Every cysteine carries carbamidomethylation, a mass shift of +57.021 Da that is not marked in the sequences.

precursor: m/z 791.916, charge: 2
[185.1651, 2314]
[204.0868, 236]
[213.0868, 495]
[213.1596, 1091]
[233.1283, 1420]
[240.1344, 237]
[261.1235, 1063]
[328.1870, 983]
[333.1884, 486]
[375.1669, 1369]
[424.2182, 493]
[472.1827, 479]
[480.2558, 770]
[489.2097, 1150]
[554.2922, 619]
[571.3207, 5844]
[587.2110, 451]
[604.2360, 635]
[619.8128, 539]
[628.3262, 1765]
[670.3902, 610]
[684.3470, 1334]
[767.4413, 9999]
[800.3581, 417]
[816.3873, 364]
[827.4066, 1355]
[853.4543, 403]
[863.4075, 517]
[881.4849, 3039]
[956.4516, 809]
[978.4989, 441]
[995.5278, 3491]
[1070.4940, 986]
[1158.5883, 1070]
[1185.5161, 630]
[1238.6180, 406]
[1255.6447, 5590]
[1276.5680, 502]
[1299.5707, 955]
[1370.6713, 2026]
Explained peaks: 767.4413 y7, 571.3207 y5, 1255.6447 y11, 995.5278 y9, 881.4849 y8, 185.1651 a2, 1370.6713 y12, 628.3262 y11++, 233.1283 PY-CO internal, 375.1669 PYN internal, 489.2097 PYNN internal, 213.1596 b2, 1158.5883 y10, 261.1235 PY internal, 328.1870 b3, 554.2922 y5-NH3, 670.3902 y6, 619.8128 y11-NH3++, 213.0868 DP internal, 978.4989 y9-NH3, 1238.6180 y11-NH3, 816.3873 b7
Best candidate: IVDPYNNPVPRGLE (prob. 99%)
Modified residues: none
Formula: C71H111N19O22
Calculated mass: 1581.8151 Da
Bonds covered: 8 of 13
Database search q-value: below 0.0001
Species: Mus musculus
Measured neutral mass: 1581.817 Da
Order taken from the database: I1-V2, P10-E14

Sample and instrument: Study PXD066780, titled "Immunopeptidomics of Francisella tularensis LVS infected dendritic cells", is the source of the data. MHC-II (I-Ab) complexes were immunoprecipitated with Y-3P antibody, acid-eluted and cleaned by SCX and C18 solid-phase extraction. Bacterial pellets were lysed in SDC and digested with Lys-C/trypsin. Nano-LC C18 reversed phase with positive-mode HCD DDA on a Q Exactive. Protease digestion: not performed. Instrument = Q Exactive.